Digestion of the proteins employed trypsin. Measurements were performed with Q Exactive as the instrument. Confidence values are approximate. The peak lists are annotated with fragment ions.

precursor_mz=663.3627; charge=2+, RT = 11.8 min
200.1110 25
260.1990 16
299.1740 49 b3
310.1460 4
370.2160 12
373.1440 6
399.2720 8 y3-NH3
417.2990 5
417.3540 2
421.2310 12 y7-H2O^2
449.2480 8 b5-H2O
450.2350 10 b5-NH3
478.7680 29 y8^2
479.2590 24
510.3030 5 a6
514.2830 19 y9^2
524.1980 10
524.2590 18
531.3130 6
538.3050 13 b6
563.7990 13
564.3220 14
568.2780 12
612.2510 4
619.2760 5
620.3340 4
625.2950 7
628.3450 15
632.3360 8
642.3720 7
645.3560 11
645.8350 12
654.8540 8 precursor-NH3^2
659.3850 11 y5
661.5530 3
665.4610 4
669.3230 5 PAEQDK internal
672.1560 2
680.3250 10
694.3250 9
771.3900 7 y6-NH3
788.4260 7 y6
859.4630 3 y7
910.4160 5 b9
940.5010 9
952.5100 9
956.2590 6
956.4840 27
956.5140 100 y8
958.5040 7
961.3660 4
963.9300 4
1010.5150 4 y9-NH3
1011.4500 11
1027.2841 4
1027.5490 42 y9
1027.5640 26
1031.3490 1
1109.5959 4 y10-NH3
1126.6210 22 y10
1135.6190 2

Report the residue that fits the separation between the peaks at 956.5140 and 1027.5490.
That is a gap of 71.0350, so it matches alanine (A) (residue mass 71.0371).

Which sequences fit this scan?
AQVAPAEQDKLR
P(correct): 0.99

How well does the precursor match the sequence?
From the calculated m/z, 663.3622, an error of +0.7 ppm follows.

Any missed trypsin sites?
Yes, 1: after K10.

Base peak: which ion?
mz=956.5140; ion=y8; description=the last 8 residues (PAEQDKLR), charge 1+